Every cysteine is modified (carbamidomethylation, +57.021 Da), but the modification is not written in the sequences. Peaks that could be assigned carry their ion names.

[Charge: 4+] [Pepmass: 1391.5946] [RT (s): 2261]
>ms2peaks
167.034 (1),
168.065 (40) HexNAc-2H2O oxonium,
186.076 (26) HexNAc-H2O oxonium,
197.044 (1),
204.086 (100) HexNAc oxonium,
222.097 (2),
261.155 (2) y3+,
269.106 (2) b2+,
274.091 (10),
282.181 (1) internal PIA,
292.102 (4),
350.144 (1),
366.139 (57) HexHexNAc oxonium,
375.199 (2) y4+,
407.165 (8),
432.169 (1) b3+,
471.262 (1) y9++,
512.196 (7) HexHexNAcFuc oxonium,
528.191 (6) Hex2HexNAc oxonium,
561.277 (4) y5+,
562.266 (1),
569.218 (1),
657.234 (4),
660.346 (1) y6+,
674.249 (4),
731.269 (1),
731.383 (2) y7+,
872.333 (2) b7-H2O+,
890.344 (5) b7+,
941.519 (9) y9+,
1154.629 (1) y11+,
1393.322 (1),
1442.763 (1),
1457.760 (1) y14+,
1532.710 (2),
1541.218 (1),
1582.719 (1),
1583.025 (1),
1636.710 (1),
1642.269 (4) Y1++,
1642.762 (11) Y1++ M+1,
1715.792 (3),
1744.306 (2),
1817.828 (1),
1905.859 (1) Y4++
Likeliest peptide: MHYDQSQPPYYNVTAMNVPIAVWNGGK plus an N-glycan near 2483 Da; its composition is open (prob. 90%)
Measured neutral mass: 5562.349 Da

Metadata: The proteins underwent trypsin digestion. Fragmentation mode: HCD.